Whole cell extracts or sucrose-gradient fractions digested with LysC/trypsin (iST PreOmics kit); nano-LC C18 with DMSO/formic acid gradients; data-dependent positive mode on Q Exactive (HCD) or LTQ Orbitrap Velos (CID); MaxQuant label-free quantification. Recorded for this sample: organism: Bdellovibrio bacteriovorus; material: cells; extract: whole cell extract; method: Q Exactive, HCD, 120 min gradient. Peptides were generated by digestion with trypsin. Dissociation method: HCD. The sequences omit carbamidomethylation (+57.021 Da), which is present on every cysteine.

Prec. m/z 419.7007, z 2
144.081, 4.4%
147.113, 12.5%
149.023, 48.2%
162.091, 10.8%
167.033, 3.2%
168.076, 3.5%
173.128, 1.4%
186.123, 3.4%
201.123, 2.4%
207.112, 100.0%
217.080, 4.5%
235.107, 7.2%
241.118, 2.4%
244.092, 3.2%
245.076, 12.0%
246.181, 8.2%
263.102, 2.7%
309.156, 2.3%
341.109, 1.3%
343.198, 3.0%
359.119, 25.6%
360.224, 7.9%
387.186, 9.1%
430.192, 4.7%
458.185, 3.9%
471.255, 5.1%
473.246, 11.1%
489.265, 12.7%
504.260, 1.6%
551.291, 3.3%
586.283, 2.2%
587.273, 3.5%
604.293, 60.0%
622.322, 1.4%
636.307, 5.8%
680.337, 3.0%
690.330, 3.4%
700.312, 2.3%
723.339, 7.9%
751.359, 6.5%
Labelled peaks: 147.113 y1+ +K, 246.181 y2+ +V, 360.224 y3+ +N, 489.265 y4+ +E, 604.293 y5+ +D, 751.359 y6+ +F, 235.107 b2+ +SF, 343.198 y3-NH3+, 471.255 y4-H2O+, 586.283 y5-H2O+, 207.112 a2+, 217.080 internal-DE-CO, 244.092 internal-EN, 245.076 internal-DE, 263.102 internal-FD, 341.109 internal-DEN-H2O, 359.119 internal-DEN, 458.185 internal-DENV
Call: SFDENVK
Estimated probability: 0.99
Calculated monoisotopic mass: 837.3868 Da
Precursor error: -0.0 ppm
Measured neutral mass: 837.387 Da